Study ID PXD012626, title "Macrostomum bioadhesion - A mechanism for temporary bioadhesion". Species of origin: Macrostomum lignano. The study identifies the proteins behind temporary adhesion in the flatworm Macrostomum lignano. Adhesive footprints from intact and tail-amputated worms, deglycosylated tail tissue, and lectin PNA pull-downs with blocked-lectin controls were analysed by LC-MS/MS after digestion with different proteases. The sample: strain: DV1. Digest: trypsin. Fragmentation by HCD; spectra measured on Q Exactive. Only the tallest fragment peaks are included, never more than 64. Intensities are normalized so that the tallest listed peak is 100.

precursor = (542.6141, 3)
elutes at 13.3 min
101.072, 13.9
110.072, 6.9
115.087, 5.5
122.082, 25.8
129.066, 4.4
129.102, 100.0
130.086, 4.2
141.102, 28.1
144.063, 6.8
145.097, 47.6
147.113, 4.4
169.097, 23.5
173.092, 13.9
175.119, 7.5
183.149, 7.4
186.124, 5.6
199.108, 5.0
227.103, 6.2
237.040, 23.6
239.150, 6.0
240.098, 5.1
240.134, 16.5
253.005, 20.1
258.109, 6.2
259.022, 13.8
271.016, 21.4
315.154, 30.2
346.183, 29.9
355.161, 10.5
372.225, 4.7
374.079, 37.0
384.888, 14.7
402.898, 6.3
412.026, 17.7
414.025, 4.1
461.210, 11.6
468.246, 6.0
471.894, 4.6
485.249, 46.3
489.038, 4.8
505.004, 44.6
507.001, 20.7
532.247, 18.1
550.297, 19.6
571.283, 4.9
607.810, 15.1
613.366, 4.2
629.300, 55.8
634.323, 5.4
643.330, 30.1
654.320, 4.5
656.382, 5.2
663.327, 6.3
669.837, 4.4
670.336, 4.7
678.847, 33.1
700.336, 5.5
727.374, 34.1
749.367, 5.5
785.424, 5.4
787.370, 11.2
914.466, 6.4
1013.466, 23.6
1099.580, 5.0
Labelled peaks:
y1: 175.119
y3: 346.183
y4: 461.210
y5: 532.247
y6: 629.300
y6^2+: 315.154
y7: 700.336
y8: 787.370
y10: 1013.466
y11^2+: 571.283
y14^2+: 749.367
b5: 613.366
b4-NH3: 468.246
internal APA: 240.134
internal APAD: 355.161
immonium Q: 101.072
Sequence: KVEQKPESAPADGNR (confidence 99%)
Modifications: none; Calculated monoisotopic mass: 1624.8169 Da; Error: +2.2 ppm; Matched intensity: 25%; Cleavages seen: 10 of 14; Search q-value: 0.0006; Measured neutral mass: 1624.820 Da